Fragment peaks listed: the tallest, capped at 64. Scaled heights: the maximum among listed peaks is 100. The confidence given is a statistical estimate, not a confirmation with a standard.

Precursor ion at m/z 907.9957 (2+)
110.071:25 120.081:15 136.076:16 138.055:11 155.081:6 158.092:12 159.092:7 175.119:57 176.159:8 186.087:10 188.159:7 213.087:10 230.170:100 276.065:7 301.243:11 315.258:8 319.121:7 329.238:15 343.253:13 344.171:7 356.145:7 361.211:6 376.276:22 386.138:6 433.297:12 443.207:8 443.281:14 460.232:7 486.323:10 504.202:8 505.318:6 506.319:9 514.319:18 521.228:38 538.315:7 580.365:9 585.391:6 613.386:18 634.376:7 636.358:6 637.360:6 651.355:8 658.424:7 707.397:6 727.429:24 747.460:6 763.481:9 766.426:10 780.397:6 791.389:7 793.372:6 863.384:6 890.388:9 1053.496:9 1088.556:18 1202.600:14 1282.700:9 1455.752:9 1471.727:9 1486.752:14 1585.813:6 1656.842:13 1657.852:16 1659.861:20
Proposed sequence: (tmt)-VNAVNPTVVMTPMGR (0.99)
Molecular formula: C75[13C]4H136N21[15N]O22S2; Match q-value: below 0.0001; Precursor neutral mass: 1813.977 Da; Order not shown by the fragments: P6-V8, V9-T11, P12-G14
Labelled peaks:
ion	m/z
intact tag	230.170
y1	175.119
b5	727.429
b3	514.319
y10	1088.556
b4	613.386
b1	329.238
b2	443.281
y14	1486.752
y11	1202.600
y1-NH3	158.092
a1	301.243
a3	486.323
y4-NH3	443.207
y4	460.232
y7	791.389
a4	585.391

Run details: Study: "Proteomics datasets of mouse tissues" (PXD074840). Organism: Mus musculus. Cleaved with trypsin. Recorded with HCD fragmentation (instrument: Orbitrap Exploris 240).